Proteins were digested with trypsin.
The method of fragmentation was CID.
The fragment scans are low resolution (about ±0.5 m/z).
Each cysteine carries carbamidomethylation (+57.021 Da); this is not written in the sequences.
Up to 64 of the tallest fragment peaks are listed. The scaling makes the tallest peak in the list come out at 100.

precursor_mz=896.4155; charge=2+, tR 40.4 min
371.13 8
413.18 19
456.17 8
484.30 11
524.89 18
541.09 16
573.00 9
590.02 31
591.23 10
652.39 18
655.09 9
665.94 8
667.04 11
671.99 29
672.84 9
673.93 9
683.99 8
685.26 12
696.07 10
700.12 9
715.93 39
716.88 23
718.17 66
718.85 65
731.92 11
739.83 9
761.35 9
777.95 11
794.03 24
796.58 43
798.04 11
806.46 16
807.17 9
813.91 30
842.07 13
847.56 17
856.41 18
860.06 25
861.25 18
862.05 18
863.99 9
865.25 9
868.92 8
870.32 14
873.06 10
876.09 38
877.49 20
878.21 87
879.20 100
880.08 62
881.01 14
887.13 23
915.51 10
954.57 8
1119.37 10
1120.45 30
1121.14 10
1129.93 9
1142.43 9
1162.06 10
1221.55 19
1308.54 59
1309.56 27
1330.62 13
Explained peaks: 806.46 y8 | 877.49 y9 +A | 1221.55 y12 +DND | 1308.54 y13 +S | 655.09 y13^2 | 739.83 y15^2 +GI | 796.58 y16^2 +I | 371.13 b4 | 484.30 b5 +I | 915.51 b9 | 1330.62 b14 | 456.17 a5 | 1309.56 y13+i
Candidate sequences: {"AEIGISDNDAGSAESVEK": "99%"}
Mods: none
Formula: C72H118N20O33
Precursor mass error: -0.3 ppm
Matched intensity: 19%
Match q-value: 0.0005
Observed mass: 1790.816 Da
Stretches of unproven order: A1-E2, D7-D9, G11-E14, S15-K18